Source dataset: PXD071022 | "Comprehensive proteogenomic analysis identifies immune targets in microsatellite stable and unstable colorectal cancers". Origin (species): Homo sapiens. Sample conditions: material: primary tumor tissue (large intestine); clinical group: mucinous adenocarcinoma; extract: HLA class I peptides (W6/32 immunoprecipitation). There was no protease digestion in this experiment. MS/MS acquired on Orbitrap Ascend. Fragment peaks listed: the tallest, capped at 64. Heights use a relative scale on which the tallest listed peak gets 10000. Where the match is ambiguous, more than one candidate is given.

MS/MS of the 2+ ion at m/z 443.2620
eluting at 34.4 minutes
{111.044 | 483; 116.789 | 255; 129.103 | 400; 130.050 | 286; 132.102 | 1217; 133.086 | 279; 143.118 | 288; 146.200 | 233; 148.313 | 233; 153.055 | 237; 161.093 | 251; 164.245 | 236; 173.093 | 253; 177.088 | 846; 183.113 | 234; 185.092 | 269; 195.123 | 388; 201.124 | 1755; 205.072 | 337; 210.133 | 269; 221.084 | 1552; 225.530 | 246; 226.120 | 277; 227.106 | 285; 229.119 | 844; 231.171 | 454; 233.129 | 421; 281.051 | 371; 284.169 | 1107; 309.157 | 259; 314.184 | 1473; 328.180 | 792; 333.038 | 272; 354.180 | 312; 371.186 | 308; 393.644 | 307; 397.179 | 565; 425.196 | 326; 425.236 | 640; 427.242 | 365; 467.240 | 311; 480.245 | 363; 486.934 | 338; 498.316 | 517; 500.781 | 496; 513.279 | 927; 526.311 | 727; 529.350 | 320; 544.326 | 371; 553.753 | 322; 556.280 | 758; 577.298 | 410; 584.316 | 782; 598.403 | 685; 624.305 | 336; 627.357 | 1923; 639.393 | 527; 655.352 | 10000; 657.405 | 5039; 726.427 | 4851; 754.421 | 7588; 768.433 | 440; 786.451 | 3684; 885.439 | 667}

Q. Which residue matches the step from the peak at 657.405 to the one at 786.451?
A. The interval measures 129.046 and matches glutamate (E), residue mass 129.043.

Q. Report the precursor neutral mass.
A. It comes to 884.509 Da, via (m/z − 1.00728) × 2.

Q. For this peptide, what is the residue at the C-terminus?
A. That is leucine or isoleucine (L/I).

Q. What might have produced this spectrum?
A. VEQRAAVI (confidence 99%)

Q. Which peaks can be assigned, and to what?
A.
y1 132.102
a2 201.124
b2 229.119
y2 231.171
b6 2+ 328.180
internal QRAA 427.242
b4 513.279
y5 529.350
b5 584.316
a6 627.357
b6 655.352
y6 657.405
a7 726.427
b7 754.421
y7-H2O 768.433
y7 786.451

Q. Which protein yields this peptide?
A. ATP-dependent RNA helicase DDX19A (DDX19A, Q9NUU7), residues 368 to 375; number of other genes with the same peptide: 1.

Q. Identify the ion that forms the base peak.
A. Peak m/z 655.352 -> b6: the first 6 residues (VEQRAA), charge 1+.

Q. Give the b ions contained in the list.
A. b2, b4, b5, b6 and b7.

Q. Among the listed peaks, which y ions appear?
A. y1, y2, y5, y6 and y7.